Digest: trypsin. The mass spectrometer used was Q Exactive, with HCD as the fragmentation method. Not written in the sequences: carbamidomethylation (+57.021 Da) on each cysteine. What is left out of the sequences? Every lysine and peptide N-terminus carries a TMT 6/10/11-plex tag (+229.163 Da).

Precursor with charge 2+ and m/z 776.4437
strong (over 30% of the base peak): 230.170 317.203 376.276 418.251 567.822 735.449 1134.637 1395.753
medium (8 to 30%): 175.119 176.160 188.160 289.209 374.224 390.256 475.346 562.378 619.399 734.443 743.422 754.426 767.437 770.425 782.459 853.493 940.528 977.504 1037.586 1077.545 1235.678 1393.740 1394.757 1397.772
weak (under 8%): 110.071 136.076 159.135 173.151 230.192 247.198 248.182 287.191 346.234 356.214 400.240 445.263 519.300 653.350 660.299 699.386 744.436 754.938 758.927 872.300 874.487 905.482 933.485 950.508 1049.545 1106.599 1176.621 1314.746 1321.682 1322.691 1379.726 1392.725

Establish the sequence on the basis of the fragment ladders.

In neutral form, the 2+ precursor at m/z 776.4437 has a mass of 1550.873 Da.

We read the y series from the C-terminus, starting from water plus a proton (19.018):
y1 376.276: +357.258 = K(+229.16)
y2 475.346: +99.070 = V
y3 562.378: +87.032 = S
y4 619.399: +57.021 = G
y5 782.459: +163.060 = Y
y6 853.493: +71.034 = A
y7 940.528: +87.035 = S
y8 1037.586: +97.058 = P
y9 1134.637: +97.051 = P
y10 1235.678: +101.041 = T
MH+ exceeds the last y ion by 316.20, corresponding to S with the terminal +229.16

The b ladder begins at 1.007 (a proton) and is read from the N-terminus:
b1 317.203: +316.196 = S with the terminal +229.16
b2 418.251: +101.048 = T
b 699.386: +281.135 = a gap (residues unknown)
b 770.425: +71.039 = A
b 933.485: +163.060 = Y
b 1077.545: +144.060 = tentatively G + S, order unknown
b 1176.621: +99.076 = V
Step from the last b ion to MH+ less water: 357.25 = K(+229.16)

Record: peptide STPPSAYGSVK, matched; mass 1550.871 Da, calculated.

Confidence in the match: 0.99
Explained peaks:
ion	m/z
Y immonium	136.08
intact tag	230.17
a(1)	289.21
b(1)	317.20
y(1)	376.28
a(2)	390.26
b(2)-H2O	400.24
b(2)	418.25
y(2)	475.35
y(8)^2+	519.30
y(3)	562.38
y(9)^2+	567.82
y(4)	619.40
b(5)	699.39
prec-H2O^2+	767.44
b(6)	770.43
y(5)	782.46
y(6)	853.49
b(7)	933.49
y(7)	940.53
y(8)	1037.59
a(9)	1049.55
b(9)	1077.55
y(9)	1134.64
b(10)	1176.62
y(10)	1235.68